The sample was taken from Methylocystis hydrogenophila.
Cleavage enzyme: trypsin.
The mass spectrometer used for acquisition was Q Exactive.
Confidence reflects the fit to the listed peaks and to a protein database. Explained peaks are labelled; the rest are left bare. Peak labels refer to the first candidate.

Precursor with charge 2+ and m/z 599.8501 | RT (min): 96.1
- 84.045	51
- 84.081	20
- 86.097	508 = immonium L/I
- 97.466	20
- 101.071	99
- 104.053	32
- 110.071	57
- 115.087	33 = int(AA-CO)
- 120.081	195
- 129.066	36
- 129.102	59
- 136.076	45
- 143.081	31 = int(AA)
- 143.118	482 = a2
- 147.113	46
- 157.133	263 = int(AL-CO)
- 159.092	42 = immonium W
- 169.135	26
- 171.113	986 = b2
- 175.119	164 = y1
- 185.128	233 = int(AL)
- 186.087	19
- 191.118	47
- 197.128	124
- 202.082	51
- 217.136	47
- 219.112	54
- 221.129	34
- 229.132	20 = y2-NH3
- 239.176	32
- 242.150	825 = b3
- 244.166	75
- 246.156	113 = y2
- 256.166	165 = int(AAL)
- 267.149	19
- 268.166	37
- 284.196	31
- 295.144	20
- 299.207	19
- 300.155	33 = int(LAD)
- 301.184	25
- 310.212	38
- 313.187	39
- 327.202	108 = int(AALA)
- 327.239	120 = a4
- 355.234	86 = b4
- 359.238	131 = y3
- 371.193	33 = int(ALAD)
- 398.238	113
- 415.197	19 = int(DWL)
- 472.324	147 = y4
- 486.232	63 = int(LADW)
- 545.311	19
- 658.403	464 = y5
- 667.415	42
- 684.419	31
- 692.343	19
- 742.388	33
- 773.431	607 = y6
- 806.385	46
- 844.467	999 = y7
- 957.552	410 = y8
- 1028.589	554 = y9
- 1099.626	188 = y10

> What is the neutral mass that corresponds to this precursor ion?
Applying (m/z − 1.00728) × 2 yields 1197.686 Da.

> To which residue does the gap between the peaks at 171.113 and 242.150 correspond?
The residue mass of alanine (A) is 71.037, which matches the gap of 71.037.

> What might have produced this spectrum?
VAALADWLIAR
Match confidence: secure

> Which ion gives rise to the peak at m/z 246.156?
m/z 246.156 is identified as y2, representing the last 2 residues (AR), charge 1+.